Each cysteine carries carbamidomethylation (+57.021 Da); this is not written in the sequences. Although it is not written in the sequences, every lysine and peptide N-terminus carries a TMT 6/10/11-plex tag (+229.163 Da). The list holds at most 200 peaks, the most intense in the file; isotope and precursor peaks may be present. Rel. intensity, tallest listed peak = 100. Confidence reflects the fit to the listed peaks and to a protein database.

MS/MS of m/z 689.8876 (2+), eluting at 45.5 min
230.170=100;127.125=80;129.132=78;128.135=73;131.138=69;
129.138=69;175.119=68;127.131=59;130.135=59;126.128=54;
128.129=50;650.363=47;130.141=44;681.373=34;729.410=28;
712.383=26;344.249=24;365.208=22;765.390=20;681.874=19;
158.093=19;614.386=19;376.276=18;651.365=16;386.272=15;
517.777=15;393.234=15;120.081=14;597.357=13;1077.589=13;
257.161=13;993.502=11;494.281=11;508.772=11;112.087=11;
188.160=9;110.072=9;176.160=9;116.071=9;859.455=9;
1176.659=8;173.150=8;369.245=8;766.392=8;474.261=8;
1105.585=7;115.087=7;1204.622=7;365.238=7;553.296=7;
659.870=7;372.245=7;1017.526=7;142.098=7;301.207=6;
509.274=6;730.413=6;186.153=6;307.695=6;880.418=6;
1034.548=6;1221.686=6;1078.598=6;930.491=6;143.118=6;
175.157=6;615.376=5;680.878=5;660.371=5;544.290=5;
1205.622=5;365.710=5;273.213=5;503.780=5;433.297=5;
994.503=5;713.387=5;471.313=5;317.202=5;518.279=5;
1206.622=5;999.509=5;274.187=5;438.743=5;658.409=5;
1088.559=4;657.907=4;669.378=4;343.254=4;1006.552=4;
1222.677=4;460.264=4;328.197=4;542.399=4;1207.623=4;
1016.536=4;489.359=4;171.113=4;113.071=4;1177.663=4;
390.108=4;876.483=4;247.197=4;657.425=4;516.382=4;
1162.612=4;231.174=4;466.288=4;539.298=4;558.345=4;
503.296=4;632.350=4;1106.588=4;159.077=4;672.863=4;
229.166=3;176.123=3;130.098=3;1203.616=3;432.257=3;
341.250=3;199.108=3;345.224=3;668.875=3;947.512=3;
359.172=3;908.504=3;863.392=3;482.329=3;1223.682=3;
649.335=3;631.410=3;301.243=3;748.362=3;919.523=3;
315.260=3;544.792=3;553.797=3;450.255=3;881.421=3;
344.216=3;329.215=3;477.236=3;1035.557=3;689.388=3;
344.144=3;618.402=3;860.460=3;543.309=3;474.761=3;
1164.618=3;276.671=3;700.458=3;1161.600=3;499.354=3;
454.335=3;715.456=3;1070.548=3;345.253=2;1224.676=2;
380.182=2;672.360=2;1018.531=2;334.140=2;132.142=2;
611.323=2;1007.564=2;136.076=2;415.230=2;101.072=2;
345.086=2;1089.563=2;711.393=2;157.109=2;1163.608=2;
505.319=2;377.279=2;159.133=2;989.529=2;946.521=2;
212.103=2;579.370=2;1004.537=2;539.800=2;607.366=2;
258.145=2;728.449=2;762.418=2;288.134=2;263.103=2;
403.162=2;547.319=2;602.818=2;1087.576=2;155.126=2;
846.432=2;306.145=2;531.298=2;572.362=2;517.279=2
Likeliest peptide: RLN(deam)DFASAVR, 99%
Mods: deamidation on N3 | Formula: C57[13C]4H100N17[15N]O18 | Monoisotopic mass: 1377.7568 Da | Error: +2.8 ppm | Intensity explained: 73% | Bond coverage: 9 of 9 | Source protein: Cytochrome c oxidase subunit 5A, mitochondrial (Cox5a, P12787) | Position in protein: 94-103 | Precursor neutral mass: 1377.761 Da | Order taken from the database: none
Identified fragments: 230.170 tag ion, 127.125 tag reporter, 129.132 tag reporter, 128.135 tag reporter, 131.138 tag reporter, 129.138 tag reporter, 175.119 y1, 127.131 tag reporter, 130.135 tag reporter, 126.128 tag reporter, 128.129 tag reporter, 650.363 y6, 130.141 tag reporter, 681.373 precursor-NH3 2+, 729.410 b4, 712.383 b4-NH3, 765.390 y7, 681.874 precursor-NH3 2+ isotope, 158.093 y1-NH3, 614.386 b3, 651.365 y6 isotope, 386.272 b1, 517.777 b7 2+, 120.081 imm. F, 597.357 b3-NH3, 1077.589 a8, 257.161 y2-NH3, 993.502 y9, 508.772 b7-H2O 2+, 112.087 imm. R-NH3, 859.455 b5-NH3, 766.392 y7 isotope, 474.261 b6 2+, 1105.585 b8, 553.296 b8 2+, 1017.526 b7-NH3, 509.274 b7-H2O 2+ isotope, 730.413 b4 isotope, 880.418 y8, 1034.548 b7, 1078.598 a8 isotope, 930.491 b6-NH3, 143.118 internal AV-CO, 680.878 precursor-H2O 2+, 544.290 b8-H2O 2+, 994.503 y9 isotope, 713.387 b4-NH3 isotope, 518.279 b7 2+ isotope, 274.187 y2, 438.743 b5 2+, 1088.559 b8-NH3, 1006.552 a7, 328.197 y3-NH3, 1016.536 b7-H2O, 171.113 internal AV, 876.483 b5, 231.174 tag ion isotope, 503.296 y5, 632.350 y6-H2O, 1106.588 b8 isotope, 159.077 internal AS, 176.123 y1 isotope, 432.257 y4, 345.224 y3, 947.512 b6, 863.392 y8-NH3, 482.329 b2-NH3, 748.362 y7-NH3, 919.523 a6, 544.792 b8-H2O 2+ isotope, 553.797 b8 2+ isotope, 881.421 y8 isotope, 1035.557 b7 isotope, 344.144 internal LN(deam)D, 860.460 b5-NH3 isotope, 474.761 b6 2+ isotope, 499.354 b2, 1018.531 b7-NH3 isotope, 334.140 internal DFA, 132.142 tag reporter isotope, 415.230 y4-NH3, 1089.563 b8-NH3 isotope, 711.393 b4-H2O, 157.109 y1-H2O, 258.145 internal SAV, 288.134 internal FAS-H2O, 263.103 internal DF, 1087.576 b8-H2O, 306.145 internal FAS

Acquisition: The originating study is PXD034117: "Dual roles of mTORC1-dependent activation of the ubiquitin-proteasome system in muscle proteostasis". The sample was prepared from Mus musculus. Experimental condition: material: skeletal muscle. The peptides result from digestion with trypsin. These spectra were measured on Q Exactive HF.